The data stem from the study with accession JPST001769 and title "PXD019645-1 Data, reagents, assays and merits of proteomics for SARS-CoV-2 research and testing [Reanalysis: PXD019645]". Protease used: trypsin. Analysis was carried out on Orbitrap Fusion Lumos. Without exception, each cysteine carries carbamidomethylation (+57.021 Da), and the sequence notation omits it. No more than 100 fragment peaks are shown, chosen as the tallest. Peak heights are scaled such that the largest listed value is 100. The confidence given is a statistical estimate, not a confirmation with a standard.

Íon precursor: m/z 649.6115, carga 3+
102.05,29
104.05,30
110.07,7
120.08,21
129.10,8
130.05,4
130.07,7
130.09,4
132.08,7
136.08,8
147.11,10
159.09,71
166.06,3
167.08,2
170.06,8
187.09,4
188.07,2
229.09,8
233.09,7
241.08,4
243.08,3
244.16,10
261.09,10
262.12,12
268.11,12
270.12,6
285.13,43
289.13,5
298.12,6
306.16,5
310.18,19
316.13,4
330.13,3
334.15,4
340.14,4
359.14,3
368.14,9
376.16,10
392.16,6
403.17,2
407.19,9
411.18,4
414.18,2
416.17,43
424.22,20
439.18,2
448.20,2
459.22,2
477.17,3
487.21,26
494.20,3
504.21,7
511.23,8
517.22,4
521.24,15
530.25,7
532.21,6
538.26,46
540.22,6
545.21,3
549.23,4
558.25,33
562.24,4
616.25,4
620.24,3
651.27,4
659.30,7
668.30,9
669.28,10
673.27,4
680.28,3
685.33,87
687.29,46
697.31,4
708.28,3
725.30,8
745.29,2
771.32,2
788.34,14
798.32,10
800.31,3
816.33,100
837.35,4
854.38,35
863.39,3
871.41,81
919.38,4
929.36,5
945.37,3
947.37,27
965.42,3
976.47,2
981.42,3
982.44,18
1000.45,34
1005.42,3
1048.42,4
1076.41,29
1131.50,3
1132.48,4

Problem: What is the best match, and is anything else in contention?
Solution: FHMAAEEMEWFNNYK [confident, 99%]

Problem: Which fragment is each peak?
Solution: 102.05 [imm. E] | 104.05 [imm. M] | 110.07 [imm. H] | 120.08 [imm. F] | 129.10 [y1-H2O] | 130.09 [y1-NH3] | 136.08 [imm. Y] | 147.11 [y1] | 159.09 [imm. W] | 229.09 [NN internal] | 233.09 [EM-CO internal] | 243.08 [EM-H2O internal] | 261.09 [EM internal] | 262.12 [FN internal] | 285.13 [b2] | 298.12 [EW-H2O internal] | 306.16 [WF-CO internal] | 310.18 [y2] | 316.13 [EW internal] | 330.13 [AEE internal] | 334.15 [WF internal] | 340.14 [HMA internal] | 376.16 [FNN internal] | 392.16 [NNY internal] | 403.17 [MAAE internal] | 407.19 [y3-NH3] | 411.18 [HMAA internal] | 416.17 [b3] | 424.22 [y3] | 448.20 [WFN internal] | 459.22 [a4] | 487.21 [b4] | 521.24 [y4-NH3] | 530.25 [a5] | 538.26 [y4] | 558.25 [b5] | 562.24 [WFNN internal] | 659.30 [a6] | 668.30 [y5-NH3] | 669.28 [b6-H2O] | 685.33 [y5] | 687.29 [b6] | 788.34 [a7] | 798.32 [b7-H2O] | 816.33 [b7] | 854.38 [y6-NH3] | 871.41 [y6] | 919.38 [a8] | 929.36 [b8-H2O] | 947.37 [b8] | 982.44 [y7-H2O] | 1000.45 [y7] | 1048.42 [a9] | 1076.41 [b9] | 1131.50 [y8]